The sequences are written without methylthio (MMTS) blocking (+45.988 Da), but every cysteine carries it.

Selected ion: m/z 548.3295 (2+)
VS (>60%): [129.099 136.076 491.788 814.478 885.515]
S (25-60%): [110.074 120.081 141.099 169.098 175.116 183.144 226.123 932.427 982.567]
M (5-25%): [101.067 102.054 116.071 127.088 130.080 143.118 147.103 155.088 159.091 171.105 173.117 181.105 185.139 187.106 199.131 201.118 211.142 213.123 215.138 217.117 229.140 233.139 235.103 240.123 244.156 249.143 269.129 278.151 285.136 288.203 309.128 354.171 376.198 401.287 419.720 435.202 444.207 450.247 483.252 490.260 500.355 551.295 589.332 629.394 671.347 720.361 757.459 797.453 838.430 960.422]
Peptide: IPAGQEVILR (0.99)
Modifications: none
Molecular formula: C49H86N14O14
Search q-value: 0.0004
Precursor neutral mass: 1094.644 Da
Residues whose order the peaks leave open: none
Annotation: y1 +R = 175.12, y2 +L = 288.20, y3 +I = 401.29, y4 +V = 500.36, y5 +E = 629.39, y6 +Q = 757.46, y7 +G = 814.48, y8 +A = 885.52, y9 +P = 982.57, y9 2+ = 491.79, b2 +IP = 211.14, y7-NH3 = 797.45, imm. E = 102.05

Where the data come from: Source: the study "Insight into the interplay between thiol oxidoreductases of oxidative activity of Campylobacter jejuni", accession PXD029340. The analysed material came from Campylobacter jejuni subsp. jejuni 81116. Sample details: strain: 81116; genome: CP000814; material: cells; extract: periplasmic proteins (osmotic shock, TCA precipitation); medium: BHI with 5% fetal bovine serum; time: 16-18 h; setting: microaerobic, 37 °C. Digested with trypsin. The instrument was Q Exactive.